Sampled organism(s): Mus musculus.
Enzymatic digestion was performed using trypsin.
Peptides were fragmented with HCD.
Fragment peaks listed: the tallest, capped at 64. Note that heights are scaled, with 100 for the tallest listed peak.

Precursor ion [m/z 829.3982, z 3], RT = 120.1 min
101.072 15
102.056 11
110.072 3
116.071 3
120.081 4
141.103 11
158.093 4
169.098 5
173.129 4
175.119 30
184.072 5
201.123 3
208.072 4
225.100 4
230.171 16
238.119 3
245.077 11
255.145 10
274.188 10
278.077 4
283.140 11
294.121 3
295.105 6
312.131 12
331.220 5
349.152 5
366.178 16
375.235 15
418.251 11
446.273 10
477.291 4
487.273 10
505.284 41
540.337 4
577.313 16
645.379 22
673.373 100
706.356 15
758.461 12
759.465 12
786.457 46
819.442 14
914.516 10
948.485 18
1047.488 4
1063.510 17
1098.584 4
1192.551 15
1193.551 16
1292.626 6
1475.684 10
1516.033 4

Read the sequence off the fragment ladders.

Converting the precursor at m/z 829.3982 (3+) to neutral mass gives 2485.173 Da.

The y series goes from the C-terminus, and its starting value is water plus a proton (19.018):
y1 175.119: +156.101 = R
y2 274.188: +99.069 = V
y3 375.235: +101.047 = T
y4 446.273: +71.038 = A
y5 577.313: +131.040 = M
y6 706.356: +129.043 = E
y7 819.442: +113.086 = L/I
y8 948.485: +129.043 = E
y9 1063.510: +115.025 = D
y10 1192.551: +129.041 = E
Beyond the last y ion, up to the whole peptide (MH+): 1293.63 = a gap, left open

b series from the N-terminal end, starting value H+ (1.007):
b1 331.220: +330.213 = T with the terminal +229.16
b2 418.251: +87.031 = S
b3 505.284: +87.033 = S
b5 673.373: +168.089 = perhaps A + P (order unknown)
b6 786.457: +113.084 = L/I
b7 914.516: +128.059 = Q

b 914.516 plus y 1192.551 differs from the neutral mass plus two protons by 380.12 = a gap, left open

These singly charged ions give only part of the sequence: (tmt)-TSS{168.089}LQ{380.12}EDELEMATVR. L stands for leucine or isoleucine, which have the same mass.

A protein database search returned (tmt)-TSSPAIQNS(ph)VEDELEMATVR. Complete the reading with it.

The gap of 168.089 is PA, calculated 168.090.
The gap of 380.12 is NS(ph)V, calculated 380.110.
Calculated mass 2485.161 Da; observed 2485.173 Da.

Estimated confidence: 99%
Identified fragments:
y1: 175.119
y2: 274.188
y3: 375.235
y4: 446.273
y5: 577.313
y6: 706.356
y7: 819.442
y8: 948.485
y9: 1063.510
y10: 1192.551
b1: 331.220
b2: 418.251
b3: 505.284
b5: 673.373
b6: 786.457
b7: 914.516
y1-NH3: 158.093
b3-H2O: 487.273
a3: 477.291
a5: 645.379
a6: 758.461
int PA-CO: 141.103
int PA: 169.098
int TV-CO: 173.129
int TV: 201.123
int ED: 245.077
Imm-Q: 101.072
Imm-E: 102.056
intact tag: 230.171
y10 13C: 1193.551